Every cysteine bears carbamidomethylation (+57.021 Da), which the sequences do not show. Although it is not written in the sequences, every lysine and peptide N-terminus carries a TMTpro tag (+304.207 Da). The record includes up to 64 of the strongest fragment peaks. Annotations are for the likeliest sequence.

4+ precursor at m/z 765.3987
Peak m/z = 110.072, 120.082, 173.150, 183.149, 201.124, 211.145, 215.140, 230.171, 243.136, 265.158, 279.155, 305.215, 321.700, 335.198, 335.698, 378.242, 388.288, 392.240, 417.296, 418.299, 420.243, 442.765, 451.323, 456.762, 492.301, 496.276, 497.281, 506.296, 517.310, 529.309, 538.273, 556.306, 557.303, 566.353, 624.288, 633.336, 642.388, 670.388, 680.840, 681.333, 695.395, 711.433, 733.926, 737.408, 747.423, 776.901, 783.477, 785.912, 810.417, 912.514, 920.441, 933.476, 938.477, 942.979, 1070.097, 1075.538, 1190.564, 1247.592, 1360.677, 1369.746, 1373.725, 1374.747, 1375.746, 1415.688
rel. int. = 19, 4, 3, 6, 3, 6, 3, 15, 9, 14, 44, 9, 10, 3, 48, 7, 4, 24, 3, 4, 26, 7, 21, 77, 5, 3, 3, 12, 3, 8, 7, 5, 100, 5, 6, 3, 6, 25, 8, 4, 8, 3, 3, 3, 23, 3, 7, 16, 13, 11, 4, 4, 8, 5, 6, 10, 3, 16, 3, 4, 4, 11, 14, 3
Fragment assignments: y_1 +K 451.32, y_2 +D 566.35, y_3 +E 695.40, y_4 +D 810.42, y_5 +Q 938.48, y_6 +H 1075.54, y_6++ 538.27, y_7 +D 1190.56, y_8 +G 1247.59, y_9 +I 1360.68, y_9++ 680.84, y_11++ +PL 785.91, b_1 +D 420.24, b_2 +H 557.30, b_2++ 279.16, b_3 +I 670.39, b_3++ 335.70, b_4 +I 783.48, b_4++ 392.24, b_5 +E 912.51, b_5++ 456.76, b_6++ +V 506.30, y_11-H2O++ 776.90, a_2 529.31, a_3 642.39, internal PL-CO 183.15, internal PL 211.15, internal IE-CO 215.14, internal IE 243.14, internal PLIGD 496.28, internal PLIGDH 633.34, Imm-H 110.07, whole tag 305.22
Candidate peptides:
1) DHIIEVVGSSM[Oxidation]PLIGDHQDEDK (confidence 99%)
Mods: oxidation on M11 | Calculated mass: 3057.5574 Da | Share of listed intensity explained: 75% | Backbone bonds with an ion: 16 of 21 | Protein: Synapsin-1 (Syn1, O88935) | Residues: 382-403 | Protein's organism: Mus musculus | Neutral mass: 3057.566 Da | Order taken from the database: V7-M11, P12-L13

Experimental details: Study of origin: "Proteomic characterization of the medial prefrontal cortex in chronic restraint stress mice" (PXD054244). Sample source (organism): Mus musculus. Sample conditions: material: medial prefrontal cortex. Digestion of the proteins employed trypsin. The measurements were made on Orbitrap Fusion Lumos.